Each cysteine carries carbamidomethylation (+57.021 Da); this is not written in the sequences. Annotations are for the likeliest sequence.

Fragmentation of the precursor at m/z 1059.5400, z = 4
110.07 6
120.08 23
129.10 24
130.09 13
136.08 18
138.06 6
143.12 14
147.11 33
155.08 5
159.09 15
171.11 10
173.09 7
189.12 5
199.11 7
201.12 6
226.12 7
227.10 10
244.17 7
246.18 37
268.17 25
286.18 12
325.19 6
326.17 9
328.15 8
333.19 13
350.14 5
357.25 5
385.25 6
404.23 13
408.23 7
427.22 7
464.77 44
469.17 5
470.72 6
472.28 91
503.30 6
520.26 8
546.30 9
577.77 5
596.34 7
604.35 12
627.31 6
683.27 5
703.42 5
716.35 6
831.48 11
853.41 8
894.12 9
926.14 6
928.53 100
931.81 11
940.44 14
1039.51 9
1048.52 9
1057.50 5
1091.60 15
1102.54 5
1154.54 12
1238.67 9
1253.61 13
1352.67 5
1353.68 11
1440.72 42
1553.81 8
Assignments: 120.08 (imm F), 129.10 (y1-H2O), 130.09 (y1-NH3), 136.08 (imm Y), 143.12 (int AV-CO), 147.11 (y1), 155.08 (int PG), 159.09 (imm W), 171.11 (int AV), 173.09 (int AT), 199.11 (int PT), 201.12 (int TV), 226.12 (int PGA), 268.17 (int ATL-H2O), 286.18 (int ATL), 325.19 (int PGAV), 333.19 (y2), 350.14 (int SDF), 385.25 (int ATLV), 404.23 (y3), 464.77 (y9++), 503.30 (y4), 546.30 (y10++), 604.35 (y5), 703.42 (y6), 831.48 (y8), 928.53 (y9), 1091.60 (y10), 1238.67 (y11), 1353.68 (y12), 1440.72 (y13), 1553.81 (y14)
Top hit: ANPTVTLFPPSSEELQANKATLVCLISDFYPGAVTVAWK
Posterior probability: 90%
Modifications: only the fixed ones
Calculated monoisotopic mass: 4234.1660 Da
Precursor mass error: -8.3 ppm
Backbone bonds with an ion: 13 of 38
Observed mass: 4234.131 Da

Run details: The material is from Homo sapiens. Conditions of this sample: material: blood plasma; clinical group: obesity; extract: undepleted plasma digest. Protease for the digest: trypsin. Ion dissociation was performed by HCD.